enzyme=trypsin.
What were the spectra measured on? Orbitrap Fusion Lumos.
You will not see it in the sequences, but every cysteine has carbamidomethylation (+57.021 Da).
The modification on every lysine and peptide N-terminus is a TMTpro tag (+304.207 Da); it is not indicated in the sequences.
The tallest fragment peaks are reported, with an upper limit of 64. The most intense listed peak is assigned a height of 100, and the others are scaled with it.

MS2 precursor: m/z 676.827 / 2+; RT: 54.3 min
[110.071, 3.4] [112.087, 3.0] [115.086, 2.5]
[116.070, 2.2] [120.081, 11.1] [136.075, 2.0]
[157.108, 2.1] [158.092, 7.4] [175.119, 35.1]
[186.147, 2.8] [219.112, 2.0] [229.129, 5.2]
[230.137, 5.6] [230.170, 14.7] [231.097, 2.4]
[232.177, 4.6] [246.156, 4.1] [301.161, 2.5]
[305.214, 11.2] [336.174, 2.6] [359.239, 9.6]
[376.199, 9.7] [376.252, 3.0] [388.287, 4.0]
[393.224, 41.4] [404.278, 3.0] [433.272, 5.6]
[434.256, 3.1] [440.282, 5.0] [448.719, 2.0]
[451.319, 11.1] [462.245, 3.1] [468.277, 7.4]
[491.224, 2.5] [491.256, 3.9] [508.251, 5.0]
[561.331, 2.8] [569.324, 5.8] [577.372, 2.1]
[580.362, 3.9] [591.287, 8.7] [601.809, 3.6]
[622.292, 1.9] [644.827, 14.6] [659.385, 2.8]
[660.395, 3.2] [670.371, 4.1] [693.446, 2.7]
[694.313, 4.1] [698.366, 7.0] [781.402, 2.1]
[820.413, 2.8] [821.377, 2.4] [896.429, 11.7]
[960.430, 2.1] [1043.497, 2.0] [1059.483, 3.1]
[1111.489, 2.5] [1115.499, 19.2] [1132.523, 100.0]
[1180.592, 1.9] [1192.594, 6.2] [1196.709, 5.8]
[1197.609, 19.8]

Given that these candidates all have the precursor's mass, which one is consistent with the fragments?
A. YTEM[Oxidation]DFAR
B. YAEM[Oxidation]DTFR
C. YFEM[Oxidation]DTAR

Select A (YTEM[Oxidation]DFAR).

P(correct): 99%
Identified fragments: 112.087 [imm(R-17)]; 120.081 [imm(F)]; 136.075 [imm(Y)]; 157.108 [y1-18]; 158.092 [y1-17]; 175.119 [y1]; 229.129 [y2-17]; 246.156 [y2]; 305.214 [whole tag]; 376.199 [y3-17]; 393.224 [y3]; 440.282 [a1]; 468.277 [b1]; 491.224 [y4-17]; 508.251 [y4]; 569.324 [b2]; 591.287 [y5-64]; 644.827 [parent-64^2]; 670.371 [a3]; 698.366 [b3]; 781.402 [b4-64]; 821.377 [y7-64]; 896.429 [b5-64]; 960.430 [b5]; 1043.497 [b6-64]